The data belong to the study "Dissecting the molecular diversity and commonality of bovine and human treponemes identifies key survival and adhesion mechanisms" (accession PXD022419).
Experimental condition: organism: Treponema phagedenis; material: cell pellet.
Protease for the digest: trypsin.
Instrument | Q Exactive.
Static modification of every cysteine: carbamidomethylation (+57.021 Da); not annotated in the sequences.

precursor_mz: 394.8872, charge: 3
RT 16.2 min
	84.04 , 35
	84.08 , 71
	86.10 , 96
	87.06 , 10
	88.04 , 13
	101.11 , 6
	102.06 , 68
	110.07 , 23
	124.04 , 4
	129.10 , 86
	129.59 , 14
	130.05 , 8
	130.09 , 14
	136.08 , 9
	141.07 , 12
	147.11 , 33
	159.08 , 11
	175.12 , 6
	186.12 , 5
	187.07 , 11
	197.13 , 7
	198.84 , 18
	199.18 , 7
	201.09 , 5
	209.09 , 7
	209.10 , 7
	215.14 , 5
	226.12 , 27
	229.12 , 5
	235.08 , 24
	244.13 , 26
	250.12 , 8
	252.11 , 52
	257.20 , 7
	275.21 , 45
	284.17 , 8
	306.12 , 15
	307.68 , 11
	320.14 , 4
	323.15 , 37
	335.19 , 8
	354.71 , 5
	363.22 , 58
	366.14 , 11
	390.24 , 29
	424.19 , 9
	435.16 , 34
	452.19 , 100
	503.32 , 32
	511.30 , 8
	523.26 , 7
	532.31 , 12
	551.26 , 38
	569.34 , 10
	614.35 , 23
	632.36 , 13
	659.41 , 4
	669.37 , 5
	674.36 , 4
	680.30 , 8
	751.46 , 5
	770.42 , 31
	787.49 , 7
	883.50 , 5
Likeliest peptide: GEIITHAEGKK
Reliability: high, 98%
Also possible: none
Mods: none
Molecular formula: C51H87N15O17
Error: -0.6 ppm
Backbone bonds with an ion: 7 of 10
Source protein: 5'-nucleotidase SurE (surE, A0A0B7GWE1)
Position in protein: 186-196
Peak identities: 147.11 y1 +K, 275.21 y2 +K, 532.31 y5 +AEG, 669.37 y6 +H, 335.19 y6++, 770.42 y7 +T, 883.50 y8 +I, 187.07 b2 +GE, 129.10 y1-H2O, 130.09 y1-NH3, 257.20 y2-H2O, 129.59 y2-NH3++, 159.08 a2, 84.04 imm. E-H2O, 84.08 imm. K-NH3, 86.10 imm. L/I, 101.11 imm. K, 102.06 imm. E, 110.07 imm. H
Probable second peptide in the scan: NHAEVELDKK (3+, m/z 394.88): 252.11 b2, 323.15 b3, 390.24 y3, 452.19 b4, 503.32 y4, 551.26 b5, 632.36 y5, 680.30 b6